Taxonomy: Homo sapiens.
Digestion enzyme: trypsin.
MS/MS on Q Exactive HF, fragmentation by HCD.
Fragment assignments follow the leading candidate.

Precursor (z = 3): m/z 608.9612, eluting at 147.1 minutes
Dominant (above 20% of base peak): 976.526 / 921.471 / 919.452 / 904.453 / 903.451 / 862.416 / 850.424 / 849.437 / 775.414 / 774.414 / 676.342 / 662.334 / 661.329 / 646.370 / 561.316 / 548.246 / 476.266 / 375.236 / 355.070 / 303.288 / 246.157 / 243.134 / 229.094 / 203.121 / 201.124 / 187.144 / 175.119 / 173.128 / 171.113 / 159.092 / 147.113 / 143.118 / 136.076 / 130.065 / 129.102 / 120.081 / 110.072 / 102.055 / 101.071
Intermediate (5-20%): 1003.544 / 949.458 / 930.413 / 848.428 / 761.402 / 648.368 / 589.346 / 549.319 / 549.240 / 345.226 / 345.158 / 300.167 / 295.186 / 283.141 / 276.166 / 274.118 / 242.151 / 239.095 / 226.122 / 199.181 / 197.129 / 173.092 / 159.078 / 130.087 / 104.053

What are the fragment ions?
101.071,Imm-Q
120.081,Imm-F
143.118,a2
159.092,Imm-W
171.113,b2
175.119,y1
242.151,b3
276.166,y2
375.236,y3
561.316,y4
676.342,y5
862.416,y6
949.458,y7

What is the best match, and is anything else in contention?
* AVATQGSFNSWDWVTR: 0.99
Probably co-isolated: RFDEILEASDGIMVAR/3 at m/z 607.98, with y2 246.157, y3 345.226, y4 476.266, b4 548.246, y6 646.370, b5 661.329, y7 761.402, b6 774.414, y8 848.428